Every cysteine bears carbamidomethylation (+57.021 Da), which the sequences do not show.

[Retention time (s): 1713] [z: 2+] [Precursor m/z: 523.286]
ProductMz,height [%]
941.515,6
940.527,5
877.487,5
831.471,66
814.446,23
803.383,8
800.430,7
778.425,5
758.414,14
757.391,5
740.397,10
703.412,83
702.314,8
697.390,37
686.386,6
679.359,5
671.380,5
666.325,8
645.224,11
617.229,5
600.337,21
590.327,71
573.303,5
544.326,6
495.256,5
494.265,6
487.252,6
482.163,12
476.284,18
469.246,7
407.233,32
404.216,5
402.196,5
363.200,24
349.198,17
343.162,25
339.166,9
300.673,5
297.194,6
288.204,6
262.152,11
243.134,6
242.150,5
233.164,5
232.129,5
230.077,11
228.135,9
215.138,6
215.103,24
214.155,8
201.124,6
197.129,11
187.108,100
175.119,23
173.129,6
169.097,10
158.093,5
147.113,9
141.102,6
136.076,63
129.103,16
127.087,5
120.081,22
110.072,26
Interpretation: DVQLNLTSR
ID confidence: 0.99
Chemical formula: C43H76N14O16
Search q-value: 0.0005
Peak labels:
158.09  y1-NH3+
175.12  y1+
187.11  a2+
197.13  LT-H2O internal
214.16  QL-CO internal
215.10  b2+
215.14  LT internal
228.14  VQ internal
242.15  QL internal
262.15  y2+
343.16  b3+
363.20  y3+
407.23  y7-H2O++
476.28  y4+
573.30  y5-NH3+
590.33  y5+
686.39  y6-NH3+
703.41  y6+
814.45  y7-NH3+
831.47  y7+
Apparently also in the isolation window: KADTALASIPPVAEGK (3+, m/z 523.30): y1+ 147.11, y4+ 404.22, b5+ 487.25, b6+ 600.34, y7+ 697.39

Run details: The proteins had been digested by trypsin. The peptide ions were fragmented by HCD; the mass spectrometer was Orbitrap Fusion Lumos.